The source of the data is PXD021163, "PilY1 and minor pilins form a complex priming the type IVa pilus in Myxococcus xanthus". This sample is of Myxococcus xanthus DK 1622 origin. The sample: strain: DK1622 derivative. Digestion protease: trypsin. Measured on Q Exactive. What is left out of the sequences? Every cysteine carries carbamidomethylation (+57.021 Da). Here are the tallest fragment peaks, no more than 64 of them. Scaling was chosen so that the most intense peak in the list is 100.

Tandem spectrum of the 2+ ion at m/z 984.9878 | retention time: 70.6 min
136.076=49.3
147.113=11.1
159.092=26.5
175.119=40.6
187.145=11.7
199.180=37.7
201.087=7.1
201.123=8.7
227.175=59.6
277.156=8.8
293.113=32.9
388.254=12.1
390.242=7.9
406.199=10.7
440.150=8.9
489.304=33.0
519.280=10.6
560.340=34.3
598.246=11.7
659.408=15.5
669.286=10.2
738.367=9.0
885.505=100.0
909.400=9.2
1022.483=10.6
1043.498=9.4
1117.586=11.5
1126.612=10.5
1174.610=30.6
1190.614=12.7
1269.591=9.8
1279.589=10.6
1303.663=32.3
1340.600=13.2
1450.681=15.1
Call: ILYEM(ox)EGMTPEVATGALK
Certainty: confident, 98%
Mods: oxidation on M5
Precursor error: +1.3 ppm
Matched intensity: 71%
Bond coverage: 12 of 17
Protein: Large ribosomal subunit protein uL16 (rplP, Q1D768)
Species: Myxococcus xanthus
Order taken from the database: M8-T9, P10-E11, G15-L17
Peaks accounted for:
y_9 885.505
b_2 227.175
imm. Y 136.076
a_2 199.180
y_6 560.340
y_5 489.304
YE internal 293.113
y_13 1303.663
y_12 1174.610
y_7 659.408
y_14 1450.681
y_4 388.254
y_11 1117.586
y_1 147.113
LYE internal 406.199
b_4 519.280
YEM(ox) internal 440.150
LY internal 277.156
b_3 390.242